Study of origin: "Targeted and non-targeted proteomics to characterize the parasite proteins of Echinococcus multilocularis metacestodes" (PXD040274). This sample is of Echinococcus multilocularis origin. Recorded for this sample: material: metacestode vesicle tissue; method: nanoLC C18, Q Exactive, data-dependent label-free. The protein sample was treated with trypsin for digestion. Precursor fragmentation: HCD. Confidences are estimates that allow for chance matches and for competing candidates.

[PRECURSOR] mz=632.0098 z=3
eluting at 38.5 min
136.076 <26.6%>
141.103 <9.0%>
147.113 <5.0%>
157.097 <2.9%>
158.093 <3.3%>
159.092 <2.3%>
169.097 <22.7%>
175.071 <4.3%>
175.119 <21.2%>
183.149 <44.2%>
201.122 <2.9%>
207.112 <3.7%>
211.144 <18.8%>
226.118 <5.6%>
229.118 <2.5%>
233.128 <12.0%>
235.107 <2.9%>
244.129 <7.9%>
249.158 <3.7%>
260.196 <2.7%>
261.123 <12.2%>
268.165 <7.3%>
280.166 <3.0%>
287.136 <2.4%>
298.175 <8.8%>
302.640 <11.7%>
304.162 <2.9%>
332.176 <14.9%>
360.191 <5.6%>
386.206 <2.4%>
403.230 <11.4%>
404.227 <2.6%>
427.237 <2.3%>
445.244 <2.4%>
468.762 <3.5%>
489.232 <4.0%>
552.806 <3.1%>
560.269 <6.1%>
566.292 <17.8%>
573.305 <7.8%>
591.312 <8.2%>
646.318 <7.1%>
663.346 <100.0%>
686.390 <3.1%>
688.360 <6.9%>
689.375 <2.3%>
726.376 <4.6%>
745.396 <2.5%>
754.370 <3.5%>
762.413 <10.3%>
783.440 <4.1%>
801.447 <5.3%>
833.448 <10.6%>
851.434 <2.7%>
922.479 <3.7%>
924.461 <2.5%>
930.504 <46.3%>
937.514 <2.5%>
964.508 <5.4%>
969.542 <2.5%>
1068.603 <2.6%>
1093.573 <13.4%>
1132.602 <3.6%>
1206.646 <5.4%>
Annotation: 175.12 (y1 +R), 304.16 (y2 +E), 403.23 (y3 +V), 566.29 (y4 +Y), 663.35 (y5 +P), 332.18 (y5^2), 762.41 (y6 +V), 833.45 (y7 +A), 930.50 (y8 +P), 1093.57 (y9 +Y), 1206.65 (y10 +L), 211.14 (b2 +PL), 298.18 (b3 +S), 445.24 (b4 +F), 560.27 (b5 +D), 688.36 (b6 +K), 801.45 (b7 +L), 964.51 (b8 +Y), 1132.60 (b10 +PA), 158.09 (y1-17), 287.14 (y2-17), 386.21 (y3-17), 646.32 (y5-17), 745.40 (y6-17), 280.17 (b3-18), 427.24 (b4-18), 783.44 (b7-18), 183.15 (a2), 141.10 (internal PA-28), 169.10 (internal PA), 201.12 (internal LS), 207.11 (internal SF-28), 229.12 (internal VE), 233.13 (internal YP-28), 235.11 (internal SF), 244.13 (internal DK), 261.12 (internal YP), 268.17 (internal PAV), 360.19 (internal VPY), 489.23 (internal PYVE), 136.08 (Y immonium)
Likeliest peptide: PLSFDKLYPAVPYVER
Reliability: almost certain, 99%
Close rivals: n/a
Elemental formula: C91H136N20O24; Theoretical neutral mass: 1893.0036 Da; Error: +2.1 ppm; Share of listed intensity explained: 84%; Taxon: Echinococcus multilocularis